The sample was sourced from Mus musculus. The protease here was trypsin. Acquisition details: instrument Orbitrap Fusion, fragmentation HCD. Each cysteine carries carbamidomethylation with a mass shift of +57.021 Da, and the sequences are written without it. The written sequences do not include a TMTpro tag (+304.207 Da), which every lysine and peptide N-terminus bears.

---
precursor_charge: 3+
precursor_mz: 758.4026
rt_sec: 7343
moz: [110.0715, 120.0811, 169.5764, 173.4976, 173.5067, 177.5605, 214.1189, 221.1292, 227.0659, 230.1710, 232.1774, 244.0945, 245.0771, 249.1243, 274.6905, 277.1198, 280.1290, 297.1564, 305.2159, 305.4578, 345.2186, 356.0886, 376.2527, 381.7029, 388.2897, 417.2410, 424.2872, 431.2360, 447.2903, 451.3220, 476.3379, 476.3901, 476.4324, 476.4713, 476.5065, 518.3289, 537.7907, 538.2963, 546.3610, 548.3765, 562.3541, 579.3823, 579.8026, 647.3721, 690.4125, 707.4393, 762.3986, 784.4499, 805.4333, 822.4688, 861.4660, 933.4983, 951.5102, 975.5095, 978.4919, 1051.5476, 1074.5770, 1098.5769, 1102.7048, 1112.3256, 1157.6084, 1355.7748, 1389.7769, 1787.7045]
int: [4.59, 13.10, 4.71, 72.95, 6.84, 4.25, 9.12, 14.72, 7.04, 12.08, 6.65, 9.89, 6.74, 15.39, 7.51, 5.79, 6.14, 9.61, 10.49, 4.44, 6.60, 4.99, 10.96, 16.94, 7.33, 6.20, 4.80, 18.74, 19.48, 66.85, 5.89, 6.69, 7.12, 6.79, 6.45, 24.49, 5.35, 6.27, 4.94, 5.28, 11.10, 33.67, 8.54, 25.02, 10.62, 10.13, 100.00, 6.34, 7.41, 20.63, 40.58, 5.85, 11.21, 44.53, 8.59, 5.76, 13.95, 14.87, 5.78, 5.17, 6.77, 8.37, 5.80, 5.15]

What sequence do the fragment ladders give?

The precursor, m/z 758.4026 with charge state 3+, has neutral mass 2272.186 Da.

y ions read from the C-terminal end; the starting point is water plus a proton (19.018):
y1 451.3220: +432.3042 = K(+304.21)
y2 579.3823: +128.0603 = Q
y3 707.4393: +128.0570 = Q
y4 822.4688: +115.0295 = D
y5 951.5102: +129.0414 = E
y6 1098.5769: +147.0667 = F
The whole peptide (MH+) lies 1174.62 above the last y ion, matching a stretch of undetermined residues

b series, N-terminal residue first, counted from a proton (1.007):
b1 376.2527: +375.2454 = A with the terminal +304.21
b2 447.2903: +71.0376 = A
b3 518.3289: +71.0386 = A
b4 647.3721: +129.0432 = E
b5 762.3986: +115.0265 = D
b6 861.4660: +99.0674 = V
b7 975.5095: +114.0435 = N
b8 1074.5770: +99.0675 = V

Across the two ladders, b 1074.5770 to the complement of y 1098.5769: 101.05 = T

With a calculated mass of 2272.183 Da, AAAEDVNVTFEDQQK is the matched peptide.

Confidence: 0.99
Assigned peaks: 120.0811: immonium F, 214.1189: int. VN, 221.1292: int. TF-28, 227.0659: int. ED-18, 244.0945: int. DQ, 245.0771: int. ED, 249.1243: int. TF, 277.1198: int. FE, 305.2159: tag ion, 376.2527: b1, 447.2903: b2, 451.3220: y1, 518.3289: b3, 562.3541: y2-17, 579.3823: y2, 647.3721: b4, 690.4125: y3-17, 707.4393: y3, 762.3986: b5, 805.4333: y4-17, 822.4688: y4, 861.4660: b6, 933.4983: y5-18, 951.5102: y5, 975.5095: b7, 1074.5770: b8, 1098.5769: y6, 1157.6084: b9-18